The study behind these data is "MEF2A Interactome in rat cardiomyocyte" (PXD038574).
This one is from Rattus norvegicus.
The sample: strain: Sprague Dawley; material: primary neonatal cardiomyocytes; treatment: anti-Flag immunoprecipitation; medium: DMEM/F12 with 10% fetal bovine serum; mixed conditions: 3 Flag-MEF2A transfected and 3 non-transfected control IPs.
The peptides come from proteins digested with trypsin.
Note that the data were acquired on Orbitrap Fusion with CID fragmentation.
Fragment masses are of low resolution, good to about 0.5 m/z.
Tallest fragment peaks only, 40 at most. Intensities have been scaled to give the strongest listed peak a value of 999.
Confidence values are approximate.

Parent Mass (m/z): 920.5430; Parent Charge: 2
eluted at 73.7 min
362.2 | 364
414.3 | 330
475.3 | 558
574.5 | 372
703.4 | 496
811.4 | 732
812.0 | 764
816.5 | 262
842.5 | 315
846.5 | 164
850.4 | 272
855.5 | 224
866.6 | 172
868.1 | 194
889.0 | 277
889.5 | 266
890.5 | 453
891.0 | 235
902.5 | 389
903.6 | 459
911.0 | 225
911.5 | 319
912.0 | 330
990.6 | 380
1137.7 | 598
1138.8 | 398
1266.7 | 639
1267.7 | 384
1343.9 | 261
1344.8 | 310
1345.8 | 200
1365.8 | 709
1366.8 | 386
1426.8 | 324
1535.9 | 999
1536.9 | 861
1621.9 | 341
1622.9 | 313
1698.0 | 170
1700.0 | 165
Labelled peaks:
  414.3 y4
  846.5 y5 +K[iTRAQ8plex]
  903.6 y6 +G
  990.6 y7 +S
  1137.7 y8 +F
  1266.7 y9 +E
  1365.8 y10 +V
  362.2 b1 +[iTRAQ8plex]-G
  475.3 b2 +I
  574.5 b3 +V
  703.4 b4 +E
  850.4 b5 +F
  1426.8 b8 +SGK[iTRAQ8plex]
  911.5 parent-H2O++
  1138.8 y8 isotope
  1267.7 y9 isotope
  1366.8 y10 isotope
Rank 1: [iTRAQ8plex]-GIVEFSGK[iTRAQ8plex]PAAR [99%]
Modified residues: an iTRAQ 8-plex tag on the N-terminus and an iTRAQ 8-plex tag on K8; Chemical formula: C69[13C]14H138N22[15N]2O22; Error: -6.2 ppm; Cleavages seen: 8 of 11; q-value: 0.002; Species: Rattus norvegicus; Observed mass: 1839.071 Da